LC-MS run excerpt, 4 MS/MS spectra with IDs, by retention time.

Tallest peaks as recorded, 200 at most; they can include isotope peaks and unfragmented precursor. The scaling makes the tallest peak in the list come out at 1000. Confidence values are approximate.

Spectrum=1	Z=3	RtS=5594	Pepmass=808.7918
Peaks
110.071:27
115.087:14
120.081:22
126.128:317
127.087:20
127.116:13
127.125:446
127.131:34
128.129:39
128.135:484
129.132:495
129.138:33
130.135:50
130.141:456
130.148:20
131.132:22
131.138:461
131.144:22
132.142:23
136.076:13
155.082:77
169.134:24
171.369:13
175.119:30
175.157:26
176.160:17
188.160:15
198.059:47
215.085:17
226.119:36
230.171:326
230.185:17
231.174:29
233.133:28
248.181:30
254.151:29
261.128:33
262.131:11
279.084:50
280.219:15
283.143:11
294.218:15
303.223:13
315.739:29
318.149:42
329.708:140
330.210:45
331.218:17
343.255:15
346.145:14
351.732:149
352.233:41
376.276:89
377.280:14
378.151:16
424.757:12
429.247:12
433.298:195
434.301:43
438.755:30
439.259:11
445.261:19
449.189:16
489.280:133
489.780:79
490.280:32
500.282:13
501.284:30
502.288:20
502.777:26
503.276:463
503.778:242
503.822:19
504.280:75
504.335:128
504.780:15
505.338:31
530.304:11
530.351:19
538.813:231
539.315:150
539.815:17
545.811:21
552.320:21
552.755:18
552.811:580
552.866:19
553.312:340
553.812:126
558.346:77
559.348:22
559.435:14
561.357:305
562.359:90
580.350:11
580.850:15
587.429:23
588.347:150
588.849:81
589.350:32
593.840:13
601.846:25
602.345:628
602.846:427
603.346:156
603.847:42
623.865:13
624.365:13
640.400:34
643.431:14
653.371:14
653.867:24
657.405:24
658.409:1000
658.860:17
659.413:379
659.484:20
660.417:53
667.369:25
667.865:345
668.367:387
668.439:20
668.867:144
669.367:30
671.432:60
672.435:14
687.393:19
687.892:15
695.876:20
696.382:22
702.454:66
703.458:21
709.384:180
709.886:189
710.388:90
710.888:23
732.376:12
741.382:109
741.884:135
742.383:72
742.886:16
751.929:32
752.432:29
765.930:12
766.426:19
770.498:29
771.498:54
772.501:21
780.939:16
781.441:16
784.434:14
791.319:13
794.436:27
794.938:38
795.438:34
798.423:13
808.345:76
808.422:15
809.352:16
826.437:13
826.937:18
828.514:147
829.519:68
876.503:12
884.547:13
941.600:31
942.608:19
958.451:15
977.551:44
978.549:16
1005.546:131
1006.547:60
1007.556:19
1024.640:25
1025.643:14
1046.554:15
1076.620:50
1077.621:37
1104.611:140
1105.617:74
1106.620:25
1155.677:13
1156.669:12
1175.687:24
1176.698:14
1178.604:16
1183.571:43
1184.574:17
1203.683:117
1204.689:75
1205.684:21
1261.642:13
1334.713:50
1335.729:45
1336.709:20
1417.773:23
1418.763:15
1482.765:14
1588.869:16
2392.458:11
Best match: [+229.1629]-K[+229.1629]DC[+71.0371]EVVMM[+15.9949]IGLPGAGK[+229.1629] at M+2
How sure: probable, 90%
Protein: Heterogeneous nuclear ribonucleoprotein U (HNRNPU, Q00839); Location: 495-510
Peak labels: 126.128 reporter, 127.087 int PG-CO, 127.125 reporter, 127.131 reporter, 128.129 reporter, 128.135 reporter, 129.132 reporter, 129.138 reporter, 130.135 reporter, 130.141 reporter, 130.148 reporter, 131.132 reporter, 131.138 reporter, 131.144 reporter, 132.142 reporter 13C, 155.082 int PG, 226.119 int PGA, 230.171 tag ion, 231.174 tag ion 13C, 233.133 int M[+15.9949]I-CO, 261.128 int M[+15.9949]I, 262.131 int M[+15.9949]I 13C, 279.084 int MM[+15.9949], 283.143 int PGAG, 294.218 b1++, 318.149 int M[+15.9949]IG, 329.708 y5++, 330.210 y5++ 13C, 351.732 b2++, 352.233 b2++ 13C, 376.276 y1, 377.280 y1 13C, 378.151 int VMM[+15.9949], 433.298 y2, 434.301 y2 13C, 438.755 b3++, 439.259 b3++ 13C, 449.189 int MM[+15.9949]IG, 503.276 b4++, 503.778 b4++ 13C, 504.280 b4++ 13C2, 504.335 y3, 504.780 b4++ 13C3, 505.338 y3 13C, 552.811 b5++, 553.312 b5++ 13C, 553.812 b5++ 13C2, 559.435 a1, 561.357 y4, 562.359 y4 13C, 587.429 b1, 602.345 b6++, 602.846 b6++ 13C, 603.346 b6++ 13C2, 603.847 b6++ 13C3, 658.409 y5, 658.860 b7-H2O++, 659.413 y5 13C, 660.417 y5 13C2, 667.865 b7++, 668.367 b7++ 13C, 668.867 b7++ 13C2, 669.367 b7++ 13C3, 702.454 b2, 703.458 b2 13C, 732.376 b8-H2O++, 741.382 b8++, 741.884 b8++ 13C, 742.383 b8++ 13C2, 742.886 b8++ 13C3, 771.498 y6, 772.501 y6 13C, 826.437 b10++, 826.937 b10++ 13C, 828.514 y7, 829.519 y7 13C, 876.503 b3, 941.600 y8, 942.608 y8 13C, 977.551 a4, 978.549 a4 13C, 1005.546 b4, 1006.547 b4 13C, 1007.556 b4 13C2, 1024.640 y9-CH4SO, 1025.643 y9-CH4SO 13C, 1076.620 a5, 1077.621 a5 13C, 1104.611 b5, 1105.617 b5 13C, 1106.620 b5 13C2, 1155.677 y10-CH4SO, 1175.687 a6, 1176.698 a6 13C, 1203.683 b6, 1204.689 b6 13C, 1205.684 b6 13C2, 1334.713 b7

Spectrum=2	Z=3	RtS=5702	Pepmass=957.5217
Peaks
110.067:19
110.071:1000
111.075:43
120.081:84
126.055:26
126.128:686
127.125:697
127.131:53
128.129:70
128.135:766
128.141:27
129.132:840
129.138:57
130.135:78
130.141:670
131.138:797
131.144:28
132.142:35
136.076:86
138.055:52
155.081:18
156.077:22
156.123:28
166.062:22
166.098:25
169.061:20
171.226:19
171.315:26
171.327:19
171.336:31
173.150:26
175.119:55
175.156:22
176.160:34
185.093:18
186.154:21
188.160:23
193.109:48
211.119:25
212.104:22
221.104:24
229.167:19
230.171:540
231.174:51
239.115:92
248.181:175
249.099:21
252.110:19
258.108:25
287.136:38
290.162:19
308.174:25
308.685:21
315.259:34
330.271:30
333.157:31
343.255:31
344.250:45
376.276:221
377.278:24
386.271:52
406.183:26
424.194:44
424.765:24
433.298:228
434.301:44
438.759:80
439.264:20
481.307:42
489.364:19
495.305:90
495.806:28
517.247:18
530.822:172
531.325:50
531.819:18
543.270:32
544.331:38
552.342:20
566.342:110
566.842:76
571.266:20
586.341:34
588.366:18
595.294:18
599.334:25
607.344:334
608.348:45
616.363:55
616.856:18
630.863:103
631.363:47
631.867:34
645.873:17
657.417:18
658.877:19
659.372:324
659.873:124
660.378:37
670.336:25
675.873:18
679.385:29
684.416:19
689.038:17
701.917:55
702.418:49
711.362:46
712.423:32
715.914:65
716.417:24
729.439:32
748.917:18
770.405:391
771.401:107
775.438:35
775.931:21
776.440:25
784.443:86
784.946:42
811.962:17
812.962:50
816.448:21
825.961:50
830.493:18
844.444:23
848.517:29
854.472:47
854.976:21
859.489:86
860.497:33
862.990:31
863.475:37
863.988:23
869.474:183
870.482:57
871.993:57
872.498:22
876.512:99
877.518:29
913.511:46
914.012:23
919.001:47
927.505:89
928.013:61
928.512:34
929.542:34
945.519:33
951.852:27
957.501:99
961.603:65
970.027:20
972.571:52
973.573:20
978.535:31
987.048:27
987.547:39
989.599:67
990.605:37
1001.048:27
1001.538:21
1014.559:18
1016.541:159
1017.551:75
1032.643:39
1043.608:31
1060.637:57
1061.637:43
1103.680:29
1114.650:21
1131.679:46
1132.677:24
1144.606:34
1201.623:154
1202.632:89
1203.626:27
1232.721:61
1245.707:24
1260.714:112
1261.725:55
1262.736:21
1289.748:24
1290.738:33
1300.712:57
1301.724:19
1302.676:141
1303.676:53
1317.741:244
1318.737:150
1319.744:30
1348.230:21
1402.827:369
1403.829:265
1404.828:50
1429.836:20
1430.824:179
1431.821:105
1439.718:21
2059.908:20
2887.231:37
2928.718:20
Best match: [+229.1629]-RTELFIAAEGIHTGQFVYC[+71.0371]GK[+229.1629] at M+1
How sure: probable, 90%
Protein: Large ribosomal subunit protein uL2 (RPL8, P62917); Location: 72-92
Peak labels: 110.071 H immonium, 111.075 H immonium 13C, 120.081 F immonium, 126.128 reporter, 127.125 reporter, 127.131 reporter, 128.129 reporter, 128.135 reporter, 128.141 reporter, 129.132 reporter, 129.138 reporter, 130.135 reporter, 130.141 reporter, 131.138 reporter, 131.144 reporter, 132.142 reporter 13C, 136.076 Y immonium, 211.119 int HT-CO, 221.104 int HT-H2O, 230.171 tag ion, 231.174 tag ion 13C, 239.115 int HT, 258.108 int AEG, 287.136 int TGQ, 308.174 int GIH, 308.685 b3++, 333.157 int GQF, 376.276 y1, 377.278 y1 13C, 386.271 b1, 424.194 int HTGQ, 433.298 y2, 434.301 y2 13C, 438.759 b5++, 439.264 b5++ 13C, 495.305 b6++, 495.806 b6++ 13C, 530.822 b7++, 531.325 b7++ 13C, 566.342 b8++, 566.842 b8++ 13C, 588.366 a3, 599.334 b3-NH3, 607.344 y3, 608.348 y3 13C, 616.363 b3, 630.863 b9++, 631.363 b9++ 13C, 631.867 b9++ 13C2, 659.372 b10++, 659.873 b10++ 13C, 660.378 b10++ 13C2, 711.362 y10-H2O++, 712.423 b4-NH3, 715.914 b11++, 716.417 b11++ 13C, 729.439 b4, 770.405 y4, 775.438 b12-H2O++, 784.443 b12++, 784.946 b12++ 13C, 825.961 b13-H2O++, 848.517 a5, 854.472 b14-H2O++, 854.976 b14-H2O++ 13C, 859.489 b5-NH3, 860.497 b5-NH3 13C, 863.475 b14++, 869.474 y5, 870.482 y5 13C, 876.512 b5, 877.518 b5 13C, 919.001 b15-NH3++, 927.505 b15++, 928.013 b15++ 13C, 928.512 b15++ 13C2, 961.603 a6, 972.571 b6-NH3, 973.573 b6-NH3 13C, 989.599 b6, 990.605 b6 13C, 1001.048 b16++, 1016.541 y6, 1017.551 y6 13C, 1032.643 a7, 1043.608 b7-NH3, 1060.637 b7, 1061.637 b7 13C, 1103.680 a8, 1114.650 b8-NH3, 1131.679 b8, 1132.677 b8 13C, 1144.606 y7, 1201.623 y8, 1202.632 y8 13C, 1203.626 y8 13C2, 1232.721 a9, 1260.714 b9, 1261.725 b9 13C, 1262.736 b9 13C2, 1289.748 a10, 1300.712 b10-NH3, 1301.724 b10-NH3 13C, 1302.676 y9, 1303.676 y9 13C, 1317.741 b10, 1318.737 b10 13C, 1319.744 b10 13C2, 1402.827 a11, 1403.829 a11 13C, 1404.828 a11 13C2, 1430.824 b11, 1431.821 b11 13C, 1439.718 y10

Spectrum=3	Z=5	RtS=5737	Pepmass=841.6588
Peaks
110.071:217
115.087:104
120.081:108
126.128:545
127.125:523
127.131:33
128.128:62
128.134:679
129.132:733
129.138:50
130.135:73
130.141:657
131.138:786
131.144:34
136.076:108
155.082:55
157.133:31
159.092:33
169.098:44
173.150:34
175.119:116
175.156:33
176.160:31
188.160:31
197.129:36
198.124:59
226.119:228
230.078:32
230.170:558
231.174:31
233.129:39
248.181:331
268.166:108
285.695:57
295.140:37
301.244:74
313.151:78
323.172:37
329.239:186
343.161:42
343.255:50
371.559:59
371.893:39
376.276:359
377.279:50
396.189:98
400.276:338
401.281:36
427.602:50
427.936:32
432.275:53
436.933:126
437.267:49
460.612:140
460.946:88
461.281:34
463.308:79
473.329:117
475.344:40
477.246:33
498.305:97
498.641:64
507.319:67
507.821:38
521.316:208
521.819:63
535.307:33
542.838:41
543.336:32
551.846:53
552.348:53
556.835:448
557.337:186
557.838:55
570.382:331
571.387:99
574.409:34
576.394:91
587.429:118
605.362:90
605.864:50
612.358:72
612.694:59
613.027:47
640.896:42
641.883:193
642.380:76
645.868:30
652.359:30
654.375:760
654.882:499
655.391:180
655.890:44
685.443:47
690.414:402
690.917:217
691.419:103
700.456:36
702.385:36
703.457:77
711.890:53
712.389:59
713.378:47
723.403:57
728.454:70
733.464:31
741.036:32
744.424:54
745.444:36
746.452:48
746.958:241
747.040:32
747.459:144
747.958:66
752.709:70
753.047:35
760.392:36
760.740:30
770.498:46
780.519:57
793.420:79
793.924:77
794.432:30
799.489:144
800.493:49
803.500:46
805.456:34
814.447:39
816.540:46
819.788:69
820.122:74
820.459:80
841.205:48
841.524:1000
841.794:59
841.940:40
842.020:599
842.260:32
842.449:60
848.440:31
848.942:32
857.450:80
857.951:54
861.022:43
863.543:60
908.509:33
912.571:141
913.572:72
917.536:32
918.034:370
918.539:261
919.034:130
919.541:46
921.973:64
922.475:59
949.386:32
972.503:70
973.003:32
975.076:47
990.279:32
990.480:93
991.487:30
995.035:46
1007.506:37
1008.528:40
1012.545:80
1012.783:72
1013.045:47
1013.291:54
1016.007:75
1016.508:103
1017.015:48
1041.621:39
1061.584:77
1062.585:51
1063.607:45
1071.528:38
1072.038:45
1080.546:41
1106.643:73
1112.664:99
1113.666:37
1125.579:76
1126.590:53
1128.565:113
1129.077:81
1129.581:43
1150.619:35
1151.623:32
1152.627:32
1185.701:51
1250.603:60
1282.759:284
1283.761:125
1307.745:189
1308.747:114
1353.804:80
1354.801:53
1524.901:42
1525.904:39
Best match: (+229.16)-K(+229.16)PGYHAPVALLNDIPQSTEQYDPFAEHRPPK(+229.16) at M+1
How sure: secure, 98%
Theoretical neutral mass: 4202.2521 Da; Protein: Splicing factor 3B subunit 1 (SF3B1, O75533); Location: 81-111; Order not shown by the fragments: P2-H5, N12-D13, P15-Q16, P23-E26, H27-R28
Peak labels: 110.071 H immonium, 120.081 F immonium, 126.128 reporter, 127.125 reporter, 127.131 reporter, 128.128 reporter, 128.134 reporter, 129.132 reporter, 129.138 reporter, 130.135 reporter, 130.141 reporter, 131.138 reporter, 131.144 reporter, 136.076 Y immonium, 155.082 int PG, 169.098 int AP, 197.129 int PV, 198.124 int PQ-CO, 226.119 int PQ, 230.078 int ND, 230.170 tag ion, 231.174 tag ion 13C, 268.166 int APV, 285.695 y3++, 295.140 int PQS-H2O, 313.151 int PQS, 343.161 int LND, 371.559 b6+++, 371.893 b6+++ 13C, 376.276 y1, 377.279 y1 13C, 432.275 y5++, 436.933 b8+++, 437.267 b8+++ 13C, 460.612 b9+++, 460.946 b9+++ 13C, 461.281 b9+++ 13C2, 473.329 y2, 498.305 b10+++, 498.641 b10+++ 13C, 521.316 b5++, 521.819 b5++ 13C, 556.835 b6++, 557.337 b6++ 13C, 557.838 b6++ 13C2, 570.382 y3, 571.387 y3 13C, 587.429 b1, 605.362 b7++, 605.864 b7++ 13C, 612.358 b13+++, 612.694 b13+++ 13C, 613.027 b13+++ 13C2, 645.868 y9-NH3++, 654.375 y9++, 654.882 y9++ 13C, 690.414 b9++, 690.917 b9++ 13C, 691.419 b9++ 13C2, 711.890 y10++, 712.389 y10++ 13C, 746.958 b10++, 747.459 b10++ 13C, 747.958 b10++ 13C2, 752.709 y17+++, 753.047 y17+++ 13C, 793.420 y11++, 793.924 y11++ 13C, 794.432 y11++ 13C2, 803.500 b11++, 848.440 y12-H2O++, 848.942 y12-H2O++ 13C, 857.450 y12++, 857.951 y12++ 13C, 863.543 y5, 918.034 b13++, 918.539 b13++ 13C, 919.034 b13++ 13C2, 919.541 b13++ 13C3, 921.973 y13++, 922.475 y13++ 13C, 972.503 y14++, 973.003 y14++ 13C, 1007.506 y15-NH3++, 1016.007 y15++, 1016.508 y15++ 13C, 1017.015 y15++ 13C2, 1041.621 b5, 1071.528 y16-NH3++, 1072.038 y16-NH3++ 13C, 1112.664 b6, 1113.666 b6 13C, 1128.565 y17++, 1307.745 y9, 1308.747 y9 13C

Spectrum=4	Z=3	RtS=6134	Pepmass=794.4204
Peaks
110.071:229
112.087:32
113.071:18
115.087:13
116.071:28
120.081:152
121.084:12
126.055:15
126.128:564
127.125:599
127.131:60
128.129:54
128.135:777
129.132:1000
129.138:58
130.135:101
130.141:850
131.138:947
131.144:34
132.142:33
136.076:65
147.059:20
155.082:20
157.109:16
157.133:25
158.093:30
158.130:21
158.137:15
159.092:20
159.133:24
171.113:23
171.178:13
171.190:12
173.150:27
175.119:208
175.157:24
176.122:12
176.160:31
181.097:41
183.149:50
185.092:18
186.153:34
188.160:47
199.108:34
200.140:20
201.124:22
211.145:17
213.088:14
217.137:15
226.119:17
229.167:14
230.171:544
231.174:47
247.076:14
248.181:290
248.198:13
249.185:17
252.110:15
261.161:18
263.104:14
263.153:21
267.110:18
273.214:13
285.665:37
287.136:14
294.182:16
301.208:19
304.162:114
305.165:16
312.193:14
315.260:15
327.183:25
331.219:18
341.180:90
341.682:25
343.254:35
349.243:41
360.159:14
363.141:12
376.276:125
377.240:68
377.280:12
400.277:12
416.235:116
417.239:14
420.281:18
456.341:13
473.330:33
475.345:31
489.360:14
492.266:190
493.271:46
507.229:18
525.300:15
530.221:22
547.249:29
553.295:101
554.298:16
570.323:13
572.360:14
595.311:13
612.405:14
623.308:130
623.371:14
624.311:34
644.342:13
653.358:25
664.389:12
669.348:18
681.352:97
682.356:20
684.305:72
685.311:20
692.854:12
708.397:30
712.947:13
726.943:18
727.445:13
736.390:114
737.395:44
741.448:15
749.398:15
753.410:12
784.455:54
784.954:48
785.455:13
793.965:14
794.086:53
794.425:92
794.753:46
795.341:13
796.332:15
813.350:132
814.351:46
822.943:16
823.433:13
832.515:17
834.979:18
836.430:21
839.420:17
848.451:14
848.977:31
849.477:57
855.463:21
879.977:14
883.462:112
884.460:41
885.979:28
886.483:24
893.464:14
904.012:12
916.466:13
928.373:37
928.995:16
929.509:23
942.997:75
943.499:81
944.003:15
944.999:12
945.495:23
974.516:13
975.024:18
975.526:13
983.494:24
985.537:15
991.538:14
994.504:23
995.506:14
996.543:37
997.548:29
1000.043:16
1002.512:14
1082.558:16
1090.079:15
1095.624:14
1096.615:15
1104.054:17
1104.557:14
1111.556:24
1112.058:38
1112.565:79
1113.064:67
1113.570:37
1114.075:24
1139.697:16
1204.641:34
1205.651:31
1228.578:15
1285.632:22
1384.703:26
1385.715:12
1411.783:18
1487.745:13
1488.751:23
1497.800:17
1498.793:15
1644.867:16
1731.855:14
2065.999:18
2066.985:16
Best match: (+229.16)-FDMIFIVK(+229.16)DEHNEER at M+1
How sure: secure, 99%
Theoretical neutral mass: 2379.2299 Da; Protein: DNA replication licensing factor MCM5 (MCM5, P33992); Location: 514-528; Order not shown by the fragments: none
Peak labels: 110.071 H immonium, 112.087 R-NH3 immonium, 120.081 F immonium, 121.084 F immonium 13C, 126.128 reporter, 127.125 reporter, 127.131 reporter, 128.129 reporter, 128.135 reporter, 129.132 reporter, 129.138 reporter, 130.135 reporter, 130.141 reporter, 131.138 reporter, 131.144 reporter, 132.142 reporter 13C, 157.109 y1-H2O, 158.093 y1-NH3, 175.119 y1, 176.122 y1 13C, 230.171 tag ion, 231.174 tag ion 13C, 287.136 y2-NH3, 304.162 y2, 305.165 y2 13C, 349.243 a1, 360.159 int DMI, 377.240 b1, 492.266 b2, 493.271 b2 13C, 507.229 int DMIF, 530.221 y4-NH3, 547.249 y4, 572.360 int VK(+229.16)D, 595.311 a3, 623.308 b3, 624.311 b3 13C, 684.305 y5, 685.311 y5 13C, 692.854 y9++, 708.397 a4, 726.943 b8++, 727.445 b8++ 13C, 736.390 b4, 737.395 b4 13C, 749.398 y10++, 784.455 b9++, 784.954 b9++ 13C, 785.455 b9++ 13C2, 794.086 parent+++, 794.425 parent+++ 13C, 794.753 parent+++ 13C2, 796.332 y6-NH3, 813.350 y6, 814.351 y6 13C, 822.943 y11++, 848.977 b10++, 849.477 b10++ 13C, 855.463 a5, 883.462 b5, 884.460 b5 13C, 928.373 y7, 974.516 b12++, 975.024 b12++ 13C, 975.526 b12++ 13C2, 996.543 b6, 997.548 b6 13C, 1002.512 y14++, 1095.624 b7, 1285.632 y8, 1384.703 y9, 1385.715 y9 13C, 1497.800 y10, 1498.793 y10 13C, 1644.867 y11

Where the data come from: This sample is of Homo sapiens origin. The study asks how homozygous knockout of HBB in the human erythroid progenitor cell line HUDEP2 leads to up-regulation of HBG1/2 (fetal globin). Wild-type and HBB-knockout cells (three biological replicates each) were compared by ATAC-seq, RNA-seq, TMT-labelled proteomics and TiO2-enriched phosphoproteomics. FASP trypsin digestion, 6-plex TMT labelling, HPLC peptide fractionation, TiO2 phosphopeptide enrichment; nano-LC (EASY-nLC 1000) C18 gradient with formic acid/acetonitrile, Orbitrap Exploris 480, DDA top-15 HCD. Sample details: strain: HUDEP2; material: cells; mixed conditions: wild type and HBB knockout. Protease used: trypsin. Ions fragmented via HCD.